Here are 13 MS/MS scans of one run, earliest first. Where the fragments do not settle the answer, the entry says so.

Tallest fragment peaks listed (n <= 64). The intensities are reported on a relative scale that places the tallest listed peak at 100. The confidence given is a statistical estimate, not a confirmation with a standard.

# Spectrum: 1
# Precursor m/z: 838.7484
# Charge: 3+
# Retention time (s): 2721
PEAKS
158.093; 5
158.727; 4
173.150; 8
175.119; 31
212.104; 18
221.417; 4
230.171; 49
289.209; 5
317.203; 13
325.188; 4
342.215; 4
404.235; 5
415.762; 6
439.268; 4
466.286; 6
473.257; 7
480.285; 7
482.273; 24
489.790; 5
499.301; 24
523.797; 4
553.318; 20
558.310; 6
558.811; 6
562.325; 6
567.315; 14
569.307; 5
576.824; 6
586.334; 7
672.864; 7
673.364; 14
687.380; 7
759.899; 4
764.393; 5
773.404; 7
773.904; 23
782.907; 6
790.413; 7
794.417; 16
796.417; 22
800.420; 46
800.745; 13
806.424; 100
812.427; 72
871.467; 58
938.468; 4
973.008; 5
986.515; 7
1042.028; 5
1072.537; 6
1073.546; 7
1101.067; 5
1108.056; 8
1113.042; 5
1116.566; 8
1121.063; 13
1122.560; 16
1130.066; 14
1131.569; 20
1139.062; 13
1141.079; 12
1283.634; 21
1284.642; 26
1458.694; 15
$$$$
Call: (tmt)-SSS(ph)K(tmt)ESSPNSNPSTSPGGIR, probability 90% / (tmt)-SS(ph)SK(tmt)ESSPNSNPSTSPGGIR, probability 5%
Modifications: a TMT 6/10/11-plex tag on the N-terminus, phosphorylation on S3 and a TMT 6/10/11-plex tag on K4 | Formula: C94[13C]8H171N28[15N]2O41P | Intensity explained: 40% | From protein: 5'-AMP-activated protein kinase subunit gamma-2 (Prkag2, Q91WG5)
Annotated peaks under the best match: y1 +R 175.119; y5 499.301; y6 +S 586.334; y7 +T 687.380; y9 +PS 871.467; y11 +SN 1072.537; y13 +PN 1283.634; b1 +(tmt)-S 317.203; b2 +S 404.235; y1-NH3 158.093; y5-NH3 482.273; y6-NH3 569.307; b3-H3PO4 473.257; b4-H3PO4++ 415.762; b5-H3PO4++ 480.285; b6-H3PO4++ 523.797; b7-H3PO4++ 567.315; b9-H3PO4++ 672.864; b11-H3PO4++ 773.404; a1 289.209; int PGG 212.104; int PGGI 325.188; cleaved tag 230.171; y11 iso1 1073.546; y13 iso1 1284.642

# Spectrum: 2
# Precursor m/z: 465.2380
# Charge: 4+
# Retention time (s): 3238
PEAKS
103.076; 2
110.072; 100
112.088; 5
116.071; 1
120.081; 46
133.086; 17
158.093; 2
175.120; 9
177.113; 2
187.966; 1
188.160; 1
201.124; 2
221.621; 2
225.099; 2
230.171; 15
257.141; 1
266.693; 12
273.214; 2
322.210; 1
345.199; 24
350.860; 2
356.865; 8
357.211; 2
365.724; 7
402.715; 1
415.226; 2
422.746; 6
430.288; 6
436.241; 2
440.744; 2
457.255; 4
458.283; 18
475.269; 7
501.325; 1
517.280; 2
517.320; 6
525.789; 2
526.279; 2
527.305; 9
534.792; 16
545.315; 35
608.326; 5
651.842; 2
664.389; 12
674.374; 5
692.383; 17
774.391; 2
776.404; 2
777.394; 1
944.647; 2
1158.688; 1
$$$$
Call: (tmt)-DLSFHSNS(ph)EK(tmt)R, probability 98%
Modifications: a TMT 6/10/11-plex tag on the N-terminus, phosphorylation on S8 and a TMT 6/10/11-plex tag on K10 | Formula: C71[13C]8H127N20[15N]2O27P | Intensity explained: 84% | From protein: Immunoglobulin-like domain-containing receptor 2 (Ildr2, B5TVM2)
Annotated peaks: y1 +R 175.120; y2++ +K(tmt) 266.693; b1 +(tmt)-D 345.199; b2 +L 458.283; b3 +S 545.315; b4 +F 692.383; b5++ +H 415.226; y1-NH3 158.093; y3-H2O++ 322.210; y4-H3PO4++ 365.724; y5-H3PO4++ 422.746; y7-H3PO4++ 534.792; y8-H3PO4++ 608.326; y9-H3PO4++ 651.842; b3-H2O 527.305; b4-H2O 674.374; a2 430.288; a3 517.320; a4 664.389; precursor-H3PO4++++ 440.744; int LS 201.124; int HS 225.099; Imm-H 110.072; Imm-R-NH3 112.088; Imm-F 120.081; cleaved tag 230.171

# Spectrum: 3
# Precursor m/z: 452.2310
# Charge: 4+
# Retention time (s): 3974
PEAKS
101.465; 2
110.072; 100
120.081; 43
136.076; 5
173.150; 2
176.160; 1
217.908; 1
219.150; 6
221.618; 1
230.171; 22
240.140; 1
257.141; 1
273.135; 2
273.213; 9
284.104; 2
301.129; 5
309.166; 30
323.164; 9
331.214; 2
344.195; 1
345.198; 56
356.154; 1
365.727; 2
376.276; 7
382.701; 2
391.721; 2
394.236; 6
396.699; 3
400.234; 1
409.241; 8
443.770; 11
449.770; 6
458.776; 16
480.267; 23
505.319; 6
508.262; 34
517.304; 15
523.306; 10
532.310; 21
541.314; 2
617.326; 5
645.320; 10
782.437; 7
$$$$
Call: (tmt)-DYHFVSS(ph)REK(tmt), probability 75% / (tmt)-DYHFVS(ph)SREK(tmt), probability 25%
From protein: Disks large homolog 4 (Dlg4, Q62108)
Annotated peaks under the best match: y1 +K(tmt) 376.276; y2 +E 505.319; y3++ +R 331.214; b1 +(tmt)-D 345.198; b2 +Y 508.262; b3 +H 645.320; b3++ 323.164; b4++ +F 396.699; y4-H3PO4++ 365.727; y5-H3PO4++ 409.241; y6-H3PO4++ 458.776; y7-H3PO4++ 532.310; a2 480.267; a3 617.326; int YH-CO 273.135; int YH 301.129; Imm-H 110.072; Imm-F 120.081; Imm-Y 136.076; cleaved tag 230.171

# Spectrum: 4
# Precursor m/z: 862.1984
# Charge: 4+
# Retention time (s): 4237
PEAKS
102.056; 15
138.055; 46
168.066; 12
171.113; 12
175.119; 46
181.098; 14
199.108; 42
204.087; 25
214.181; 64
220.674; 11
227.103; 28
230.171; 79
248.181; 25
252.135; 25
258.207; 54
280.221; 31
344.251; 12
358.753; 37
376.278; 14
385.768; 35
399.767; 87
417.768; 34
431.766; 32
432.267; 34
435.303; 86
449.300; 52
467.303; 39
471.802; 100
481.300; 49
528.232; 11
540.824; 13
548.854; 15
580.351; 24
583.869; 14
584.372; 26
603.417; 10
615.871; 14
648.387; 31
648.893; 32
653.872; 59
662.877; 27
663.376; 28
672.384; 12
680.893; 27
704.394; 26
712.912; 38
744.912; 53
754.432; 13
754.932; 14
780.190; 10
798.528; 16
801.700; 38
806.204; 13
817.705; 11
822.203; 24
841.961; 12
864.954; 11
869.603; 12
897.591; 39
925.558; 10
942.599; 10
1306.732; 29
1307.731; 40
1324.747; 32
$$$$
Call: (tmt)-K(tmt)M(ox)QVPTAEEM(ox)SSLTPESS(ph)PELAK(tmt)R, probability 70% / (tmt)-K(tmt)M(ox)QVPTAEEM(ox)SSLTPES(ph)SPELAK(tmt)R, probability 20%
From protein: Serine/threonine-protein kinase BRSK1 (Brsk1, Q5RJI5)
Annotated peaks under the best match: y1 +R 175.119; y3 +AK(tmt) 603.417; y4++ +L 358.753; y6 +PE 942.599; y6++ 471.802; b3++ +(tmt)-K(tmt)M(ox)Q 431.766; b4++ +V 481.300; b6++ +PT 580.351; b7++ +A 615.871; b9++ +EE 744.912; y10-H3PO4 1324.747; y10-H3PO4++ 662.877; b3-CH4SO 798.528; b4-CH4SO 897.591; int PTAEE 528.232; Imm-E 102.056; cleaved tag 230.171; b3++ iso1 432.267; y10-H3PO4++ iso1 663.376

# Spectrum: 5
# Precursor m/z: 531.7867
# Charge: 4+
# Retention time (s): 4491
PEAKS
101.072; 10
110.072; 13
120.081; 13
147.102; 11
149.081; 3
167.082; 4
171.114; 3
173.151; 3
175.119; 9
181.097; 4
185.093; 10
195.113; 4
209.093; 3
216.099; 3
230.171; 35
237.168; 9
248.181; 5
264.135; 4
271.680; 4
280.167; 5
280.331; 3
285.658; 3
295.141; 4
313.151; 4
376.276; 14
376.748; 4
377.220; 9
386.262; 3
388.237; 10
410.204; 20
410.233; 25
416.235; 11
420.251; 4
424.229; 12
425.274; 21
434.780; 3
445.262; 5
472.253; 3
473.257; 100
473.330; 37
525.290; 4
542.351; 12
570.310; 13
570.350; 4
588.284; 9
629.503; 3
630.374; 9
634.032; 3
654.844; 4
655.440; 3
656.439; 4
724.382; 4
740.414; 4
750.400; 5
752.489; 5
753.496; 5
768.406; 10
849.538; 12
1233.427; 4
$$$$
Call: (tmt)-GEGPPTPPSQPPLS(ph)PK(tmt), probability 99%
Modifications: a TMT 6/10/11-plex tag on the N-terminus, phosphorylation on S14 and a TMT 6/10/11-plex tag on K16 | Formula: C87[13C]8H153N20[15N]2O30P | Intensity explained: 66% | From protein: Phosphatidylinositol 3,4,5-trisphosphate 5-phosphatase 1 (Inpp5d, Q9ES52)
Annotated peaks: y1 +K(tmt) 376.276; y2 +P 473.330; y2++ 237.168; b2 +(tmt)-GE 416.235; b3 +G 473.257; b4 +P 570.310; b6 +PT 768.406; y3-H3PO4 542.351; y3-H3PO4++ 271.680; y4-H3PO4 655.440; y5-H3PO4 752.489; y5-H3PO4++ 376.748; y6-H3PO4 849.538; y6-H3PO4++ 425.274; b6-H2O 750.400; a2 388.237; a3 445.262; a6 740.414; int PS-H2O 167.082; int PS 185.093; int PP 195.113; int SQ 216.099; int PSQ-H2O 295.141; int PSQ 313.151; int PPSQ 410.204; Imm-Q 101.072; cleaved tag 230.171

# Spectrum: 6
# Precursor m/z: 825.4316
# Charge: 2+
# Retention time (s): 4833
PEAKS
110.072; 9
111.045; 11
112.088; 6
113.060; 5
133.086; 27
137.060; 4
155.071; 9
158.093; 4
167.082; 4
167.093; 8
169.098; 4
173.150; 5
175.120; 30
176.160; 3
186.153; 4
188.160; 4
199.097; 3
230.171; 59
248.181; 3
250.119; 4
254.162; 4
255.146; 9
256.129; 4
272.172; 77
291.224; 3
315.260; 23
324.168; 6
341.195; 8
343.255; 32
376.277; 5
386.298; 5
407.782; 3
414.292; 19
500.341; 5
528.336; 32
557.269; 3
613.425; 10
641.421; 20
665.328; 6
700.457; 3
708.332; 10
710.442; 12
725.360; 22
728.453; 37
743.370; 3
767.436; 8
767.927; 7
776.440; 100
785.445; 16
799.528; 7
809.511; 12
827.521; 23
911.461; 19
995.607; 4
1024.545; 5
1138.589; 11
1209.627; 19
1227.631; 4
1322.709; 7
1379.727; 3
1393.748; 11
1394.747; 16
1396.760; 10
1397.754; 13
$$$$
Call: (tmt)-LANISVPASES(ph)PR, probability 98%
Modifications: a TMT 6/10/11-plex tag on the N-terminus and phosphorylation on S11 | Formula: C65[13C]4H118N18[15N]O25P | Intensity explained: 73% | From protein: 182 kDa tankyrase-1-binding protein (Tnks1bp1, P58871)
Annotated peaks: y1 +R 175.120; y2 +P 272.172; b1 +(tmt)-L 343.255; b2 +A 414.292; b3 +N 528.336; b4 +I 641.421; b5 +S 728.453; b6 +V 827.521; b8 +PA 995.607; y1-NH3 158.093; y2-H2O 254.162; y2-NH3 255.146; y3-H3PO4 341.195; y5-H3PO4 557.269; y7-H3PO4 725.360; y9-H3PO4 911.461; y10-H3PO4 1024.545; y11-H3PO4 1138.589; y12-H3PO4 1209.627; b5-H2O 710.442; b6-H2O 809.511; a1 315.260; a2 386.298; a3 500.341; a4 613.425; a5 700.457; a6 799.528; precursor-H3PO4++ 776.440; int PA 169.098; int PAS 256.129; Imm-R-NH3 112.088; cleaved tag 230.171

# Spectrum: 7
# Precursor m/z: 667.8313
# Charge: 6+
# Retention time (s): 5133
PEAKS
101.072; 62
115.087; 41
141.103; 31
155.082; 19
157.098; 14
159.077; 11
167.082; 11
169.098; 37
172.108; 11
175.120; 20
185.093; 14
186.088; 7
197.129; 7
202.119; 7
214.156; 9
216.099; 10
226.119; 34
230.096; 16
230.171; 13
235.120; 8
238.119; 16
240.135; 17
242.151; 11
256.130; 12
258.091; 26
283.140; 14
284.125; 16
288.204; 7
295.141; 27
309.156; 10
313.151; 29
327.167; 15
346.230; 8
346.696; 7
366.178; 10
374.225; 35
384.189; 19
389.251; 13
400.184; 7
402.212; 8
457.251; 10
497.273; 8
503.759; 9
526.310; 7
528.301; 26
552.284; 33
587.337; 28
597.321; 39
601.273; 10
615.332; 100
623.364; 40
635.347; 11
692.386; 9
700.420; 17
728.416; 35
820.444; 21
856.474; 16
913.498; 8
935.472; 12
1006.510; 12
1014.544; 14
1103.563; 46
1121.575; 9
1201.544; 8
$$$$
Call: (tmt)-GSPGSIQGTPC(cam)PGTQLGPQPAASPSQLPADQS(ph)PHTLR, probability 90%
Modifications: a TMT 6/10/11-plex tag on the N-terminus, carbamidomethylation on C11 and phosphorylation on S32 | Formula: C164[13C]4H271N49[15N]O59PS | Intensity explained: 90% | From protein: Rho GTPase-activating protein 44 (Arhgap44, Q5SSM3)
Annotated peaks: y1 +R 175.120; y2 +L 288.204; y3 +T 389.251; y4 +H 526.310; y5 +P 623.364; y10 1201.544; y10++ 601.273; b2 +(tmt)-GS 374.225; b4 +PG 528.301; b5 +S 615.332; b6 +I 728.416; b7 +Q 856.474; b8 +G 913.498; b9 +T 1014.544; y6-H3PO4 692.386; y6-H3PO4++ 346.696; y7-H3PO4 820.444; y8-H3PO4 935.472; y9-H3PO4 1006.510; y9-H3PO4++ 503.759; y10-H3PO4 1103.563; y10-H3PO4++ 552.284; b5-H2O 597.321; a2 346.230; a5 587.337; a6 700.420; int PA-CO 141.103; int PG 155.082; int SP-CO 157.098; int GT 159.077; int SP-H2O 167.082; int PA 169.098; int SP 185.093; int QG 186.088; int IQ-CO 214.156; int SQ 216.099; int PQ 226.119; int PC(cam)-CO 230.096; int PH 235.120; int GTP-H2O 238.119; int PAA 240.135; int IQ 242.151; int GTP 256.130; int PC(cam) 258.091; int GPQ 283.140; int PAD 284.125; int PSQ-H2O 295.141; int PSQ 313.151; int PAAS 327.167; int QGTP 384.189; int SPSQ 400.184; int PGTQL 497.273; Imm-Q 101.072; cleaved tag 230.171

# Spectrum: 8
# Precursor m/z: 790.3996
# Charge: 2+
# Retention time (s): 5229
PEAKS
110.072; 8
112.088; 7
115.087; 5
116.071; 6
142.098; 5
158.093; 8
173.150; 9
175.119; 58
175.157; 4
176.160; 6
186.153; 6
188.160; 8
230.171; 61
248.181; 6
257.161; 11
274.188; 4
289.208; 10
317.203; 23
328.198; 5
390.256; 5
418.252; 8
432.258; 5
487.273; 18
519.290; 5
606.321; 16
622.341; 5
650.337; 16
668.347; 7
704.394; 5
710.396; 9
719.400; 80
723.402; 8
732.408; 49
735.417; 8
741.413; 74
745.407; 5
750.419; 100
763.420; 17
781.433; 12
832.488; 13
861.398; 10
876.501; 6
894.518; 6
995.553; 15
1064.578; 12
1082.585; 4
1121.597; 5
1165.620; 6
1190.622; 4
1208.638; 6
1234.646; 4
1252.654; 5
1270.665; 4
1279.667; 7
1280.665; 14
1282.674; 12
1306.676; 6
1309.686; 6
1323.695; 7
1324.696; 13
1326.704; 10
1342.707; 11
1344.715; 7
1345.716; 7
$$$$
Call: (tmt)-STS(ph)YLLSSSAVR, probability 98%
Modifications: a TMT 6/10/11-plex tag on the N-terminus and phosphorylation on S3 | Formula: C62[13C]4H112N16[15N]O25P | Intensity explained: 55% | From protein: Neuromedin-B receptor (Nmbr, O54799)
Annotated peaks: y1 +R 175.119; y2 +V 274.188; y4 +SA 432.258; y5 +S 519.290; y6 +S 606.321; y7 +L 719.400; y8 +L 832.488; y9 +Y 995.553; b1 +(tmt)-S 317.203; b2 +T 418.252; b5 +S(ph)YL 861.398; y1-NH3 158.093; y2-NH3 257.161; y3-NH3 328.198; y10-H3PO4 1064.578; y11-H3PO4 1165.620; b3-H3PO4 487.273; b4-H3PO4 650.337; b5-H3PO4 763.420; b6-H3PO4 876.501; b10-H3PO4 1208.638; a1 289.208; a2 390.256; precursor-H3PO4++ 741.413; Imm-R-NH3 112.088; cleaved tag 230.171

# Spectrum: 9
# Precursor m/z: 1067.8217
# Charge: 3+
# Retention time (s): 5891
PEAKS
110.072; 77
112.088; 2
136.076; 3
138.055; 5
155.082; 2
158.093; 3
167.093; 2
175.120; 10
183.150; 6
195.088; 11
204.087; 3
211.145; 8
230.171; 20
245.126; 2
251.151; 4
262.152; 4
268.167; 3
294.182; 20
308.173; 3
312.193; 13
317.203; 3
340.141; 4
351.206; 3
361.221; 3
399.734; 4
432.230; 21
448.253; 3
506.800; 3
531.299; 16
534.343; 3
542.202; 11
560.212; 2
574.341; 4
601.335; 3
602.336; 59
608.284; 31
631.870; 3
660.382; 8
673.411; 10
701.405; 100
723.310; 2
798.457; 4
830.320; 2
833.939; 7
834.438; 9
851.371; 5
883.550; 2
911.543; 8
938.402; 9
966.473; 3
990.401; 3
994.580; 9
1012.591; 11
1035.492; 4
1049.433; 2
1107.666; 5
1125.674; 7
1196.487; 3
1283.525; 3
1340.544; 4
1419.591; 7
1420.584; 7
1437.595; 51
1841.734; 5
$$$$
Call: (tmt)-SDVAVPLTLHGYS(ph)DPGSEESGADC(cam)SVSR, probability 98%
Modifications: a TMT 6/10/11-plex tag on the N-terminus, phosphorylation on S13 and carbamidomethylation on C24 | Formula: C127[13C]4H207N35[15N]O53PS | Intensity explained: 92% | From protein: MAP6 domain-containing protein 1 (Map6d1, Q14BB9)
Annotated peaks: y1 +R 175.120; y2 +S 262.152; y3 +V 361.221; y4 +S 448.253; y5 +C(cam) 608.284; y6 +D 723.310; y8 +GA 851.371; y9 +S 938.402; y11 +EE 1196.487; y12 +S 1283.525; y13 +G 1340.544; y14 +P 1437.595; b1 +(tmt)-S 317.203; b2 +D 432.230; b3 +V 531.299; b4 +A 602.336; b5 +V 701.405; b6 +P 798.457; b7 +L 911.543; b8 +T 1012.591; b9 +L 1125.674; b10++ +H 631.870; b11++ +G 660.382; y1-NH3 158.093; y2-NH3 245.126; y10-H2O 1049.433; y14-H2O 1419.591; y18-H3PO4 1841.734; b8-H2O 994.580; b9-H2O 1107.666; b14-H3PO4++ 833.939; a4 574.341; a5 673.411; a7 883.550; int PG 155.082; int HG-CO 167.093; int PL-CO 183.150; int HG 195.088; int PL 211.145; int LH 251.151; int AVP 268.167; int PLT-H2O 294.182; int LHG 308.173; int PLT 312.193; Imm-H 110.072; Imm-R-NH3 112.088; Imm-Y 136.076; cleaved tag 230.171; b14-H3PO4++ iso1 834.438; y14-H2O iso1 1420.584

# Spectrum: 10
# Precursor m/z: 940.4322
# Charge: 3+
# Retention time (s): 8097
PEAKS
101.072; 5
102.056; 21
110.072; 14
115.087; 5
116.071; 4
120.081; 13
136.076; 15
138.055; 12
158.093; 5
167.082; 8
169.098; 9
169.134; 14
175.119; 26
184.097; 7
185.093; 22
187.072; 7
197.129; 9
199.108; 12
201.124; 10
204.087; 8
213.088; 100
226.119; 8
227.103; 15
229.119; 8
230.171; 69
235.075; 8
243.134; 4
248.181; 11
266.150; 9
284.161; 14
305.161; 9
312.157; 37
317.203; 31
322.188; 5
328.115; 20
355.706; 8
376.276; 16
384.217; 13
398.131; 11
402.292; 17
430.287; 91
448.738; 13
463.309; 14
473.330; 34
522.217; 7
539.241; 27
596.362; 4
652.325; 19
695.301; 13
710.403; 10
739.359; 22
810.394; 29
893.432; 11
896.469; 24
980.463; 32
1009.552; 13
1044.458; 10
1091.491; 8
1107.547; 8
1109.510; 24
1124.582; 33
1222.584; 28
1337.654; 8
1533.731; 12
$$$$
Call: (tmt)-SLPS(ph)NGELDPDVLESM(ox)ASLGC(cam)FR, probability 99%
Modifications: a TMT 6/10/11-plex tag on the N-terminus, phosphorylation on S4, oxidation on M16 and carbamidomethylation on C21 | Formula: C113[13C]4H189N29[15N]O44PS2 | Intensity explained: 57% | From protein: Serine/threonine-protein kinase BRSK1 (Brsk1, Q5RJI5)
Annotated peaks: y1 +R 175.119; y2 +F 322.188; y4 +GC(cam) 539.241; y5 +L 652.325; y6 +S 739.359; y7 +A 810.394; y9 +SM(ox) 1044.458; b1 +(tmt)-S 317.203; b2 +L 430.287; y1-NH3 158.093; y2-NH3 305.161; y4-NH3 522.217; y8-CH4SO 893.432; y9-CH4SO 980.463; y10-CH4SO 1109.510; y11-CH4SO 1222.584; y14-CH4SO 1533.731; b4-H3PO4 596.362; b5-H3PO4 710.403; b7-H3PO4 896.469; b8-H3PO4 1009.552; b9-H3PO4 1124.582; a2 402.292; int PDV 312.157; int DPD 328.115; Imm-E 102.056; Imm-F 120.081; cleaved tag 230.171

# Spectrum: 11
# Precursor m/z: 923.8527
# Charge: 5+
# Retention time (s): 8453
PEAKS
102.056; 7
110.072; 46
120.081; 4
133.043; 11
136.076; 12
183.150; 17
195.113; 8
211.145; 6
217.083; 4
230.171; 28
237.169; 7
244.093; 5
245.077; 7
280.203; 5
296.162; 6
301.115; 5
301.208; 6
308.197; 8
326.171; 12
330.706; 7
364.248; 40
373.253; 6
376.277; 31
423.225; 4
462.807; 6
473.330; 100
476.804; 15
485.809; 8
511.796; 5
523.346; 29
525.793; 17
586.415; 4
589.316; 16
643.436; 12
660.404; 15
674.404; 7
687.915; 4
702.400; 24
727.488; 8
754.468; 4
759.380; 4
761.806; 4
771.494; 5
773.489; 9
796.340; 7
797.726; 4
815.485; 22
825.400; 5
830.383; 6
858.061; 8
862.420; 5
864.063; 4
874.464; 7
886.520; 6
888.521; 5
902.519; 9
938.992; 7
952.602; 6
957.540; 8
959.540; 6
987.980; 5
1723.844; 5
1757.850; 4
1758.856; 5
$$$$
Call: (tmt)-ASNSLISGLS(ph)QDEEDPPLPPTPM(ox)NSLVDEC(cam)PLDQGLPK(tmt), probability 45% / (tmt)-ASNSLISGLSQDEEDPPLPPT(ph)PM(ox)NSLVDEC(cam)PLDQGLPK(tmt), probability 30% / (tmt)-ASNSLISGLSQDEEDPPLPPTPM(ox)NS(ph)LVDEC(cam)PLDQGLPK(tmt), probability 10%
From protein: Exopolyphosphatase PRUNE1 (Prune1, Q8BIW1)
Annotated peaks under the best match: y1 +K(tmt) 376.277; y2 +P 473.330; y2++ 237.169; y3 +L 586.415; y4 +G 643.436; y5 +Q 771.494; y6 +D 886.520; b1 +(tmt)-A 301.208; b4 +SNS 589.316; b5 +L 702.400; b6 +I 815.485; b7 +S 902.519; b8 +G 959.540; y5-NH3 754.468; b15-H3PO4 1757.850; a5 674.404; int PPT 296.162; int DQG 301.115; int PPL 308.197; int PLD 326.171; int DPPL 423.225; Imm-E 102.056; Imm-C(cam) 133.043; cleaved tag 230.171; b15-H3PO4 iso1 1758.856

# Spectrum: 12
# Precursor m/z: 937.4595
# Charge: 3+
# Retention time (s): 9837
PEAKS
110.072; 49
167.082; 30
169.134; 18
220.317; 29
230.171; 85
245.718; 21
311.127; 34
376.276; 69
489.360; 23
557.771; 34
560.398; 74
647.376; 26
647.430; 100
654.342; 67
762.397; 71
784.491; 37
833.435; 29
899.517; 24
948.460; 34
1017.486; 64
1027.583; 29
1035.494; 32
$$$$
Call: (tmt)-FGNVDADS(ph)PVEETIQDHSALK(tmt), probability 55% / (tmt)-FGNVDADSPVEET(ph)IQDHSALK(tmt), probability 40%
From protein: DmX-like protein 2 (Dmxl2, Q8BPN8)
Annotated peaks under the best match: y1 +K(tmt) 376.276; y2 +L 489.360; y3 +A 560.398; y4 +S 647.430; y5 +H 784.491; y6 +D 899.517; y7 +Q 1027.583; b4 647.376; b5 +D 762.397; b6 +A 833.435; b7 +D 948.460; b8-H3PO4 1017.486; Imm-H 110.072; cleaved tag 230.171

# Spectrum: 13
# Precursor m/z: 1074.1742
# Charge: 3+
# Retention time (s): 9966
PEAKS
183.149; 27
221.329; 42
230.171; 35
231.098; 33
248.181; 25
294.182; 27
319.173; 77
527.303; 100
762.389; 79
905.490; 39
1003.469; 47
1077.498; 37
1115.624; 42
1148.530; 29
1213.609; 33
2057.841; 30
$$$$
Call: (tmt)-LDS(ph)PPPSPITEASEAAEAAEADSWAVSGR, probability 90%
Modifications: a TMT 6/10/11-plex tag on the N-terminus and phosphorylation on S3 | Formula: C132[13C]4H212N34[15N]O53P | Intensity explained: 78% | From protein: 182 kDa tankyrase-1-binding protein (Tnks1bp1, P58871)
Annotated peaks: y3 +SGR 319.173; y7 762.389; y10 +EAD 1077.498; y11 +A 1148.530; b7 1003.469; b9 +PI 1213.609; b3-H3PO4 527.303; b7-H3PO4 905.490; b9-H3PO4 1115.624; int TE 231.098; cleaved tag 230.171

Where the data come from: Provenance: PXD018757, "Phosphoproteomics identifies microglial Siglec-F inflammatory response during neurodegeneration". Sample source (organism): Mus musculus. Proteins were digested with trypsin. Frag. method: HCD.